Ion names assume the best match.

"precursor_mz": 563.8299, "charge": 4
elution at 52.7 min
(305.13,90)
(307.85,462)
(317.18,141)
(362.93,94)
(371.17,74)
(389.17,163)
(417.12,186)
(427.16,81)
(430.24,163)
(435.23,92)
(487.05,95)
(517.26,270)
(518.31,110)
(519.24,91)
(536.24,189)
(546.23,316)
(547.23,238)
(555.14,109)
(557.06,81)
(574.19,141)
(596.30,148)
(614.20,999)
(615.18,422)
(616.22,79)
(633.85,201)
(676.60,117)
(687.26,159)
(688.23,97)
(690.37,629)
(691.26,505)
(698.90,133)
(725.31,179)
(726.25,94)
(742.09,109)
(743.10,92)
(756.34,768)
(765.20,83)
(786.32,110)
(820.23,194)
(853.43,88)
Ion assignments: y6++ 307.85, y3 317.18, b3 427.16, y4 430.24, y5 517.26, y5 iso1 518.31, b9++ or b4-NH3 557.06, b4 574.19, y6-H2O or b10-H2O++ 596.30, y6 614.20, y6 iso1 615.18, b11++ 633.85, b5 687.26, b12++ 690.37, b13++ 756.34, b6 786.32, b14++ 820.23
Interpretation: DLK(but)FLVAVRPGLMQPSLAAR
Estimated confidence: 75%
Next best: none found

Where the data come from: Source species: Bacillus subtilis subsp. subtilis NCIB 3610 = ATCC 6051 = DSM 10. Peptides were generated by digestion with trypsin. The fragments were produced by HCD. Fragment m/z values are accurate only to about 0.5.